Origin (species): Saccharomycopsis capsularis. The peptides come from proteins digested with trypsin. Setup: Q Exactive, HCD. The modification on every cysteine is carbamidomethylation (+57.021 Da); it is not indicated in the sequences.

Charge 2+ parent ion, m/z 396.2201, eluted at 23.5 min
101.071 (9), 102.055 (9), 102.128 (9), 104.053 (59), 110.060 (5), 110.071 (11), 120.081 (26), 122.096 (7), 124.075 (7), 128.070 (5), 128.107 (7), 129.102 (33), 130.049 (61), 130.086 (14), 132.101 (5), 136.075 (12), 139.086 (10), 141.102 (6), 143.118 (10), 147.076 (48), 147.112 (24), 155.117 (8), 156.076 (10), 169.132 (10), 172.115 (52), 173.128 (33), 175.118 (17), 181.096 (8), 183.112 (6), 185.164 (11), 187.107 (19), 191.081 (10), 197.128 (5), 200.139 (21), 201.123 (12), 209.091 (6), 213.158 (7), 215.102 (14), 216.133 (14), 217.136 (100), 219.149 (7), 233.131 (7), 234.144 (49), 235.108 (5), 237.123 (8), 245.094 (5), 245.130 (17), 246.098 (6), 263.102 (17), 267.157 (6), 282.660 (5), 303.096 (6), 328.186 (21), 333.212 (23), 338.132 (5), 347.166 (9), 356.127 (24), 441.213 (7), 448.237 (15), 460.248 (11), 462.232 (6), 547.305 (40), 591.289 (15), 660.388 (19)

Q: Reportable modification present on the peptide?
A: None to report.

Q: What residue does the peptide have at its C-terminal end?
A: K, that is, lysine.

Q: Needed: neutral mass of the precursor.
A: First m/z − 1.00728, then × 2: 790.426 Da.

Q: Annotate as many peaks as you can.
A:
imm. M: 104.053
y1-H2O: 129.102
y1-NH3: 130.086
y1: 147.112
y2-H2O: 216.133
a2: 217.136
y2: 234.144
b2: 245.130
int LVD: 328.186
y3: 333.212
b4-H2O: 441.213
y4: 448.237
y5: 547.305
y6: 660.388

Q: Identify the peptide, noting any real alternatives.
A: MLVDVSK
Match confidence: 99%

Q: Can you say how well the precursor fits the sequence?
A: Expected m/z 396.2202; deviation -0.3 ppm.

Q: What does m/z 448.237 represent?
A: m/z 448.237 is y4: the last 4 residues (DVSK), charge 1+.